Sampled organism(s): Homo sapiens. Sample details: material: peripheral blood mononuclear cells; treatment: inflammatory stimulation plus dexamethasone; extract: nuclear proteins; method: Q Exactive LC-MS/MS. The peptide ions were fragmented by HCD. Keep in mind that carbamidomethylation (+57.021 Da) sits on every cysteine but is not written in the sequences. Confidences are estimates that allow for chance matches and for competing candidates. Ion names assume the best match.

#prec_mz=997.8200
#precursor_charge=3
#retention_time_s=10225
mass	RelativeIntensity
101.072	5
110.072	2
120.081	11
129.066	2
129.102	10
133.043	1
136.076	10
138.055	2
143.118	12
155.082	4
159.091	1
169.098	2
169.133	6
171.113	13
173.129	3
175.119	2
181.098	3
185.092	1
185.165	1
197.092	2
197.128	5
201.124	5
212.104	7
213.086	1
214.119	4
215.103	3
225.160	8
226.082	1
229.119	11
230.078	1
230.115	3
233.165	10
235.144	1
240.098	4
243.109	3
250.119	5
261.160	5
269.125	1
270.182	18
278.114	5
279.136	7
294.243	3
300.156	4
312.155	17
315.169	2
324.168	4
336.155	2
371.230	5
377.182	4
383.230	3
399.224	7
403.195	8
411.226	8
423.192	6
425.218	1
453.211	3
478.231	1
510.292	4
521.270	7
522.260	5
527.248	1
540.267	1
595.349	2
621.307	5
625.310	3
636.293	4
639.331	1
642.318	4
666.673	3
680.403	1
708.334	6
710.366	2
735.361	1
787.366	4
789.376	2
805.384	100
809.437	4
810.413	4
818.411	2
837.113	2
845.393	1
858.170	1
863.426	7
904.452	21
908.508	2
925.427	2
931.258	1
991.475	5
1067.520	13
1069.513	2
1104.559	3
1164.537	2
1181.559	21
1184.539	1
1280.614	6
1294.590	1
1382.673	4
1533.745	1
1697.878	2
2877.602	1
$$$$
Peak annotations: 279.136 [y2 +PY]; 336.155 [y3 +G]; 621.307 [y5 +RE]; 708.334 [y6 +S]; 805.384 [y7 +P]; 403.195 [y7^2]; 904.452 [y8 +V]; 1067.520 [y9 +Y]; 1181.559 [y10 +N]; 1280.614 [y11 +V]; 171.113 [b2 +GL]; 270.182 [b3 +V]; 399.224 [b4 +E]; 595.349 [b6 +PV]; 710.366 [b7 +D]; 809.437 [b8 +V]; 908.508 [b9 +V]; 787.366 [y7-H2O]; 1164.537 [y10-NH3]; 143.118 [a2]; 371.230 [a4]; 991.475 [prec-H2O^3]; 155.082 [int GP]; 169.133 [int PV-CO]; 173.129 [int TV-CO]; 185.092 [int PS]; 197.128 [int PV]; 201.124 [int TV]; 212.104 [int TQ-H2O]; 214.119 [int VN]; 215.103 [int VD]; 229.119 [int VE]; 230.078 [int DN]; 230.115 [int TQ]; 250.119 [int NY-CO]; 278.114 [int NY]; 312.155 [int PVD]; 377.182 [int VNY]; 411.226 [int PVDV]; 478.231 [int TVNY]; 510.292 [int PVDVV]; 101.072 [immonium Q]; 136.076 [immonium Y]
Likeliest peptide: GLVEPVDVVDNADGTQTVNYVPSREGPY with an M+1 precursor
Assignment confidence: 90%
Modifications: none; Chemical formula: C130H200N34O47; Share of listed intensity explained: 69%; Cleavages seen: 16 of 27; Protein match: Filamin-A (FLNA, P21333); Organism: Homo sapiens; Observed mass: 2990.438 Da (M+1 peak); Order not shown by the fragments: G1-L2, P5-V6, D10-T17, R24-E25, P27-Y28